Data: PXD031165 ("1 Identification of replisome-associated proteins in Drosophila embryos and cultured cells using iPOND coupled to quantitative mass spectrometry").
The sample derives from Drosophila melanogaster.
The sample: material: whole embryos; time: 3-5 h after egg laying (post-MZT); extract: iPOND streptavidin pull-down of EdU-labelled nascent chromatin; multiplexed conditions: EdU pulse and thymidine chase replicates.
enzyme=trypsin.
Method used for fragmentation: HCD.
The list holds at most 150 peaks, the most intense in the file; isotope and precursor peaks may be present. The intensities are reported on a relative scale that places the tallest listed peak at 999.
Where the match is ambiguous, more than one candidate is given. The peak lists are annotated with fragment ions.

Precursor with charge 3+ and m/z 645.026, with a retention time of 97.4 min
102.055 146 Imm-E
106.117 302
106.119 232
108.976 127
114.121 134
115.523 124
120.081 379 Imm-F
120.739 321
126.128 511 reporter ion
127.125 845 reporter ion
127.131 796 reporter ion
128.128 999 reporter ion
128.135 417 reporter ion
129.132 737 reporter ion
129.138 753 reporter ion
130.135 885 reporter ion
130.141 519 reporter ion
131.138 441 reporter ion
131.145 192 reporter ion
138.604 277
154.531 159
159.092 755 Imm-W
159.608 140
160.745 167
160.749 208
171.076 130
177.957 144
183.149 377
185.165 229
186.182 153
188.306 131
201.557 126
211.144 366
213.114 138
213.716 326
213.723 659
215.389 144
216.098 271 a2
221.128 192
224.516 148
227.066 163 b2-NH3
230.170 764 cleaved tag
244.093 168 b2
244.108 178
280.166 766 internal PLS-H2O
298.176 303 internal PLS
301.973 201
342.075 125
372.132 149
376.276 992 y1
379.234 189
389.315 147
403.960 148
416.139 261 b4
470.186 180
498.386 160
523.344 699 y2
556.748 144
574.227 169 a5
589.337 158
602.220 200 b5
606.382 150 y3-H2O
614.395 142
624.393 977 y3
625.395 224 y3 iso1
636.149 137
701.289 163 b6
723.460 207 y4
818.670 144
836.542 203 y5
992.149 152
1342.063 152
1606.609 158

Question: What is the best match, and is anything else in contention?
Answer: NEDGWVPLSVLVTFK(tmt)
Estimated confidence: secure, 99%

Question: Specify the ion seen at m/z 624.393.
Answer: The signal at m/z 624.393 is annotated y3: the last 3 residues (TFK), charge 1+.

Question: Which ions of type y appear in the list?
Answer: y1, y2, y3, y4 and y5.